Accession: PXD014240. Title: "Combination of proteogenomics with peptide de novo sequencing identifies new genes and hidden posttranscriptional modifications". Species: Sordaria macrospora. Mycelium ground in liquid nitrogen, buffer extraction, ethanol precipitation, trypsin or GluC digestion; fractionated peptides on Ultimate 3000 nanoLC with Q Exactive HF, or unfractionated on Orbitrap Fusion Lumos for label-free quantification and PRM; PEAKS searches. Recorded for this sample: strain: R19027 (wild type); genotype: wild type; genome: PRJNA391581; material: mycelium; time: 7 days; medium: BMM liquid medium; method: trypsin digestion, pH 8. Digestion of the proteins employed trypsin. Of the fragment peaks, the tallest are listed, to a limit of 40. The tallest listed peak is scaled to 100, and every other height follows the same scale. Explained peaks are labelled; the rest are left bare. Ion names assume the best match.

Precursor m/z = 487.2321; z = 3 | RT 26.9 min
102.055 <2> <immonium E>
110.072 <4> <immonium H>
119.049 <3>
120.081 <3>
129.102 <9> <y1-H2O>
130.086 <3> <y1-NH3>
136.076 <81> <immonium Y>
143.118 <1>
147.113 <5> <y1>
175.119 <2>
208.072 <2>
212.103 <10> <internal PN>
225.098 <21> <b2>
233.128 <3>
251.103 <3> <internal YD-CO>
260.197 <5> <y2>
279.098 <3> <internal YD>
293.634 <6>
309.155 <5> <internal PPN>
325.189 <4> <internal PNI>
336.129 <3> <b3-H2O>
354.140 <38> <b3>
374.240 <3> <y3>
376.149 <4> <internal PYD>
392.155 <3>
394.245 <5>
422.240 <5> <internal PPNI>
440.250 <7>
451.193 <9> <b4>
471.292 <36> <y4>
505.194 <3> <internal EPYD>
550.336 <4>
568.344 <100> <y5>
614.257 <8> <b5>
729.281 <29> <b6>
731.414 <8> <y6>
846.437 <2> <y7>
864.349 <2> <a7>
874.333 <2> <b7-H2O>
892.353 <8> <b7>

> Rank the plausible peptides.
SHEPYDYPPNIK
How sure: high, 99%
Runners-up: n/a

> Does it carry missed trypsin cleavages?
No site was missed.

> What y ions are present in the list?
y1, y2, y3, y4, y5, y6 and y7.

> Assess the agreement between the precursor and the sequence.
The theoretical value, m/z 487.2333, yields a relative error of -2.4 ppm.

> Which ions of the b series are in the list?
b2, b3, b4, b5, b6 and b7.